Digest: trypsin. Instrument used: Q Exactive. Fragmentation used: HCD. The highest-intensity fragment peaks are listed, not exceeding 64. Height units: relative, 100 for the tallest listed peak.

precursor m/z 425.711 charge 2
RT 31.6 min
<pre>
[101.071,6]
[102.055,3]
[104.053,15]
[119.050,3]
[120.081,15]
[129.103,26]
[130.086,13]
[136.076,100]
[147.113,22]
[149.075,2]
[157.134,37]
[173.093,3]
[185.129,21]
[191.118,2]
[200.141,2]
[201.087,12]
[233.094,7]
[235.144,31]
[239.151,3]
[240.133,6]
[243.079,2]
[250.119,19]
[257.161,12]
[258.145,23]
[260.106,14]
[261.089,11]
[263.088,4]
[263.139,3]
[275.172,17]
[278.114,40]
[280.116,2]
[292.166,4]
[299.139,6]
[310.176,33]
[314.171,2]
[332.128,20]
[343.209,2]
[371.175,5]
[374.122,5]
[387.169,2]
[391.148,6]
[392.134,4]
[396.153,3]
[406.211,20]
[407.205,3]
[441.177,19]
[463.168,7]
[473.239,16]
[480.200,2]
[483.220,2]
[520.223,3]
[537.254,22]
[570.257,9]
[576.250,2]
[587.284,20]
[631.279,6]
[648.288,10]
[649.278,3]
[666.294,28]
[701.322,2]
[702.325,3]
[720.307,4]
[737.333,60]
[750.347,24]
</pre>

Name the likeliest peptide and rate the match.
IAEMMQK, probability 99%

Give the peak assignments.
- 101.071: immonium Q
- 102.055: immonium E
- 104.053: immonium M
- 129.103: y1-H2O
- 130.086: y1-NH3
- 147.113: y1
- 157.134: a2
- 185.129: b2
- 257.161: y2-H2O
- 258.145: y2-NH3
- 275.172: y2
- 314.171: b3
- 332.128: int(AEM)
- 374.122: int(EMM-H2O)
- 391.148: int(MMQ)
- 392.134: int(EMM)
- 406.211: y3
- 463.168: int(AEMM)
- 520.223: y4-NH3
- 537.254: y4
- 576.250: b5
- 648.288: y5-H2O
- 666.294: y5
- 720.307: y6-NH3
- 737.333: y6

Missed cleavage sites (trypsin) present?
None were missed.

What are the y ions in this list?
y1, y2, y3, y4, y5 and y6.